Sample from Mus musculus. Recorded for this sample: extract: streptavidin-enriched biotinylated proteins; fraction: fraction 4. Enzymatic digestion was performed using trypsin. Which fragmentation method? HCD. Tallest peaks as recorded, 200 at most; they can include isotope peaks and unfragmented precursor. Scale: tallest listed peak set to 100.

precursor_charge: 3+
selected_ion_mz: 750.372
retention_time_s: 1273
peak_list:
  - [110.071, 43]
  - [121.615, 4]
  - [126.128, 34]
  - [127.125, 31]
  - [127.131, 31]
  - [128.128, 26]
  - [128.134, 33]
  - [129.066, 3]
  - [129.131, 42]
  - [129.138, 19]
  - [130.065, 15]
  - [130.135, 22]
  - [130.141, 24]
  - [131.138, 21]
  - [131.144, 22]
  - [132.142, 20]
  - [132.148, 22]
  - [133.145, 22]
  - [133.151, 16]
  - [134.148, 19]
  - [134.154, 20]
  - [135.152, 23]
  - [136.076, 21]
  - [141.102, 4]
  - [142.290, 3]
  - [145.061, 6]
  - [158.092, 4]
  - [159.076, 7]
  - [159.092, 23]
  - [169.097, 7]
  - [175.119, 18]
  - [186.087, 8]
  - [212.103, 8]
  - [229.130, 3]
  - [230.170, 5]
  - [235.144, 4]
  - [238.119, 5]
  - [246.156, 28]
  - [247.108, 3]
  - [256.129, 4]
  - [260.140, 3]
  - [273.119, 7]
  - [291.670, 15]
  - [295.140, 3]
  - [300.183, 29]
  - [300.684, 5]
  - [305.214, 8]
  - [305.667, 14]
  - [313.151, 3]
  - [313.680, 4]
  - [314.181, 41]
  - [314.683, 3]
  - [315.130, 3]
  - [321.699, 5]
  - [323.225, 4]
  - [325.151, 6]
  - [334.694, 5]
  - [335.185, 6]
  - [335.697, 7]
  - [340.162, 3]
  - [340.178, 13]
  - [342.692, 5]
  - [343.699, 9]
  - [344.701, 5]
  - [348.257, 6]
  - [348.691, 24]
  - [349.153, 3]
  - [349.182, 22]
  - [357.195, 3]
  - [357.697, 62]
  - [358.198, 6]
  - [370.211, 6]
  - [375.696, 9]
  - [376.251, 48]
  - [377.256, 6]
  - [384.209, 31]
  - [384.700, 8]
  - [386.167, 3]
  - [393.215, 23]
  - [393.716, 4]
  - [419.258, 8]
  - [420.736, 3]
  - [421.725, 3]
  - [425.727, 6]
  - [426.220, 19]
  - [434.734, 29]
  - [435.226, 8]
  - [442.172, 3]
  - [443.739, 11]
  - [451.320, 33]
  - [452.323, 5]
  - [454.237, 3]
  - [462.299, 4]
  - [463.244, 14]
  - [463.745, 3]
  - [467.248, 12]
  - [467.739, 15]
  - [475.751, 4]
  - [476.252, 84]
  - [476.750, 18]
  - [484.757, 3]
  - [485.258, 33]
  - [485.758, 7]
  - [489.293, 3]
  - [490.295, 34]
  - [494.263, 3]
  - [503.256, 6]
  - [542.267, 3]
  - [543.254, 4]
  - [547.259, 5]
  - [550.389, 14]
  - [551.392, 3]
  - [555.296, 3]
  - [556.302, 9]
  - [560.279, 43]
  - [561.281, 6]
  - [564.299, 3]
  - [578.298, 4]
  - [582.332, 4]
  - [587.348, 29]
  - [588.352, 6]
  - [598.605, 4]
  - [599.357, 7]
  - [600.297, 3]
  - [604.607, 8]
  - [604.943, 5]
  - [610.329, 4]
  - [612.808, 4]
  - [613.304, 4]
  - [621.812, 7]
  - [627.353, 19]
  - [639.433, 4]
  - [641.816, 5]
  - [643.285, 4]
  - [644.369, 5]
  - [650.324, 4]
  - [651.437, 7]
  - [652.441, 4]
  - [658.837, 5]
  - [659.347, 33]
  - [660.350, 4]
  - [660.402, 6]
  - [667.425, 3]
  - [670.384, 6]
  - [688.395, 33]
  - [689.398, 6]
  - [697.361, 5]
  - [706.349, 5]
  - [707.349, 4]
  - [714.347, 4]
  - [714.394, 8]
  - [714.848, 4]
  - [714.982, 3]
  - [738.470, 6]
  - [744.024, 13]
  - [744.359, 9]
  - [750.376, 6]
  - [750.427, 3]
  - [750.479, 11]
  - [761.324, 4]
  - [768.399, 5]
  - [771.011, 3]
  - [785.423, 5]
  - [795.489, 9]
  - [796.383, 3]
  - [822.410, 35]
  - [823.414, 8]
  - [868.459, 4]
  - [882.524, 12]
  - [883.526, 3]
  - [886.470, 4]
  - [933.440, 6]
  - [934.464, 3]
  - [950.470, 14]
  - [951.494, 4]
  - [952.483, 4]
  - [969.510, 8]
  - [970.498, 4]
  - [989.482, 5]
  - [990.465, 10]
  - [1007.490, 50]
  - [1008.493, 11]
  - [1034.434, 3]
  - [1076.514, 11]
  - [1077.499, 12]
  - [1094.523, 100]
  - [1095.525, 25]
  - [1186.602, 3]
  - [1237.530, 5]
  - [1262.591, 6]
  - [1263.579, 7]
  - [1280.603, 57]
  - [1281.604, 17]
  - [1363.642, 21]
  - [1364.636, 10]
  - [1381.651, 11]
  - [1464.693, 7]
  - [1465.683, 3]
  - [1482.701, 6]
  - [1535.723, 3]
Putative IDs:
- (tmtpro)-NAHSAT(-h2o)TWSGQYVGGAEAR (prob. 50%)
- (tmtpro)-NAHSATT(-h2o)WSGQYVGGAEAR (prob. 40%)
The doubt is over which residue is modified.
Source protein: Streptavidin (P22629)
Fragment ions under the best match: immonium H (110.071) | tag reporter (126.128) | tag reporter (127.125) | tag reporter (127.131) | tag reporter (128.128) | tag reporter (128.134) | internal GA (129.066) | tag reporter (129.131) | tag reporter (129.138) | tag reporter (130.135) | tag reporter (130.141) | tag reporter (131.138) | tag reporter (131.144) | tag reporter (132.142) | tag reporter (132.148) | tag reporter (133.145) | tag reporter (133.151) | tag reporter (134.148) | tag reporter (134.154) | tag reporter (135.152) | immonium Y (136.076) | internal SG (145.061) | y1-NH3 (158.092) | internal SA (159.076) | immonium W (159.092) | y1 (175.119) | internal GQ (186.087) | y2-NH3 (229.130) | internal AT(-h2o)T-H2O (238.119) | y2 (246.156) | internal AT(-h2o)T (256.129) | internal SGQ (273.119) | cleaved tag (305.214) | b3-NH3++ (305.667) | b3++ (314.181) | b3++ iso1 (314.683) | internal GGAE (315.130) | b4-H2O++ (348.691) | internal GQY (349.153) | b4-NH3++ (349.182) | b4++ (357.697) | b4++ iso1 (358.198) | b5-H2O++ (384.209) | b5-NH3++ (384.700) | b5++ (393.215) | b5++ iso1 (393.716) | b1 (419.258) | b6-H2O++ (425.727) | b6-NH3++ (426.220) | b6++ (434.734) | a2 (462.299) | b7-H2O++ (476.252) | b7-H2O++ iso1 (476.750) | b7++ (485.258) | b7++ iso1 (485.758) | b2 (490.295) | y5 (503.256) | y6-H2O (542.267) | y6-NH3 (543.254) | y6 (560.279) | y6 iso1 (561.281) | b8++ (578.298) | a3 (599.357) | b3-NH3 (610.329) | b9-H2O++ (612.808) | b9-NH3++ (613.304) | b9++ (621.812) | b3 (627.353) | b10-NH3++ (641.816) | b10++ (650.324) | y7 (659.347) | y7 iso1 (660.350) | b4-NH3 (697.361) | b11++ (714.347) | b11++ iso1 (714.848) | p+++ (750.376) | b5-NH3 (768.399) | b5 (785.423) | y8 (822.410) | y8 iso1 (823.414) | b6 (868.459) | y9-NH3 (933.440) | y9 (950.470) | b7-H2O (951.494) | b7-NH3 (952.483) | b7 (969.510) | y10-H2O (989.482) | y10-NH3 (990.465) | y10 (1007.490) | y10 iso1 (1008.493) | y11-H2O (1076.514) | y11-NH3 (1077.499) | y11 (1094.523) | y11 iso1 (1095.525) | y12-H2O (1262.591) | y12-NH3 (1263.579) | y12 (1280.603) | y12 iso1 (1281.604) | y13-H2O (1363.642) | y13-H2O iso1 (1364.636) | y13 (1381.651) | y14 (1464.693) | y15 (1535.723)